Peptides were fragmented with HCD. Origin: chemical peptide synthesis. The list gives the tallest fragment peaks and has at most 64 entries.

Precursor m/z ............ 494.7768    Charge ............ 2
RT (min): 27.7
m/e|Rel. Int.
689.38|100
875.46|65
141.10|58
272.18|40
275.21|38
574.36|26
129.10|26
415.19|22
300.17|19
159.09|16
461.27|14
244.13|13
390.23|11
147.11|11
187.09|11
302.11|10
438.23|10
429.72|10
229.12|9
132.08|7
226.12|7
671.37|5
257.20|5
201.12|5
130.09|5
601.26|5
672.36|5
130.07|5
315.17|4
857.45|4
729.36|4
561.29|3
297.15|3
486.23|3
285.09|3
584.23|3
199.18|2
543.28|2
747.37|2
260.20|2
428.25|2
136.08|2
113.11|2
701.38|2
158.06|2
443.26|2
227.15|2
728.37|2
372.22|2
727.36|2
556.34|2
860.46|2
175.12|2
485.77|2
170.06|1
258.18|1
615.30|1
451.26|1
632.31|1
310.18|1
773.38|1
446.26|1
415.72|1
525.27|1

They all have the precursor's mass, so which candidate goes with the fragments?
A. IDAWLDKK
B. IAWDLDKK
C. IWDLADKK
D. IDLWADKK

Best fit: C
Tally of matched b and y ions: 7 for A, 6 for B, 10 for C and 7 for D.

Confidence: 99%
Interpreted peaks: y1 at 147.11, y2 at 275.21, y3 at 390.23, y4 at 461.27, y5 at 574.36, y6 at 689.38, y7 at 875.46, y7^2+ at 438.23, b2 at 300.17, b3 at 415.19, y1-H2O at 129.10, y1-NH3 at 130.09, y2-H2O at 257.20, y2-NH3 at 258.18, y3-H2O at 372.22, y4-H2O at 443.26, y5-H2O at 556.34, y6-H2O at 671.37, y6-NH3 at 672.36, y7-H2O at 857.45, y7-NH3^2+ at 429.72, a2 at 272.18, precursor-H2O^2+ at 485.77, int(DL-CO) at 201.12, int(DL) at 229.12, int(DK) at 244.13, int(WD) at 302.11, int(ADK) at 315.17, int(LADK) at 428.25, int(WDLA) at 486.23, imm(W) at 159.09